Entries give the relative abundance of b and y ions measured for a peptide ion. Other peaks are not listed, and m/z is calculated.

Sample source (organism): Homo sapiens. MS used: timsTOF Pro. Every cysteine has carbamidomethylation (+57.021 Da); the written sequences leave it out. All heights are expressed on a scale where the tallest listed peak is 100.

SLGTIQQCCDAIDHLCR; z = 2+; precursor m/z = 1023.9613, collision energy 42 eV
258.145 31 b3
335.150 38 y2
359.193 37 b4
448.234 39 y3
472.277 43 b5
585.293 64 y4
600.335 17 b6
700.320 100 y5
728.394 37 b7
884.441 19 y7
999.468 7 y8
1234.519 13 b11
1319.529 7 y10
1447.588 24 y11
1575.646 14 y12

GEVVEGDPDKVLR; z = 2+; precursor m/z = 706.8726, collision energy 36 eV
286.140 13 b3
288.203 17 y2
385.208 9 b4
387.271 18 y3
514.251 3 b5
515.366 23 y4
571.272 7 b6
630.393 4 y5
686.299 13 b7
727.446 100 y6
842.473 20 y7
899.495 23 y8
1028.537 46 y9
1127.605 16 y10
1226.674 8 y11

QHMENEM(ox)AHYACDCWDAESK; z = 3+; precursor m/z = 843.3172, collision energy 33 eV
234.145 70 y2
363.187 86 y3
434.225 90 y4
549.251 84 y5
562.716 97 b9(2+)
640.251 64 b5
679.766 52 b11(2+)
702.763 42 y11(2+)
735.331 13 y6
806.811 70 y13(2+)
817.295 53 b13(2+)
880.329 87 y14(2+)
895.361 91 y7
944.850 83 y15(2+)
1001.872 38 y16(2+)
1010.388 100 y8
1047.864 40 b16(2+)
1066.393 88 y17(2+)
1083.382 31 b17(2+)
1147.903 78 b18(2+)
1170.419 53 y9
1191.419 71 b19(2+)
1241.456 51 y10
1404.520 29 y11